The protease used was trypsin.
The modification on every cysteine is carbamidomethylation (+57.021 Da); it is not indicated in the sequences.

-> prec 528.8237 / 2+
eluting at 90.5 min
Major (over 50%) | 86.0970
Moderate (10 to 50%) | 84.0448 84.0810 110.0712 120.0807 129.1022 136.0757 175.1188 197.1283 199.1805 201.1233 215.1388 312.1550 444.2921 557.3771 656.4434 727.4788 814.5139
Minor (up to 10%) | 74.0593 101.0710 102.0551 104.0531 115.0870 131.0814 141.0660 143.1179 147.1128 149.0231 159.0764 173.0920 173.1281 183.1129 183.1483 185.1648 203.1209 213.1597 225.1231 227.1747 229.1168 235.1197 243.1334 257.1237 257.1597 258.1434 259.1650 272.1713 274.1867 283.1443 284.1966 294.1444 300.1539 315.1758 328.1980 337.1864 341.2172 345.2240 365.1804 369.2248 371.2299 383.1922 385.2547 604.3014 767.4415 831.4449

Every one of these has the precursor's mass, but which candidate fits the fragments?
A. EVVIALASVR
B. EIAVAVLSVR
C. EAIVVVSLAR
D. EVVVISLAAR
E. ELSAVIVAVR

E, which is ELSAVIVAVR.

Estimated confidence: 0.99
Peak annotations:
84.0448 imm. E-H2O
86.0970 imm. L/I
102.0551 a1
131.0814 SA-CO internal
141.0660 SA-H2O internal
159.0764 SA internal
173.1281 LS-CO internal
175.1188 y1
183.1129 LS-H2O internal
185.1648 VI-CO internal
201.1233 LS internal
213.1597 VI internal
215.1388 a2
225.1231 b2-H2O
243.1334 b2
257.1597 y2-NH3
258.1434 SAV internal
274.1867 y2
284.1966 AVI internal
312.1550 b3-H2O
328.1980 y3-NH3
345.2240 y3
371.2299 LSAV internal
383.1922 b4-H2O
444.2921 y4
557.3771 y5
656.4434 y6
727.4788 y7
814.5139 y8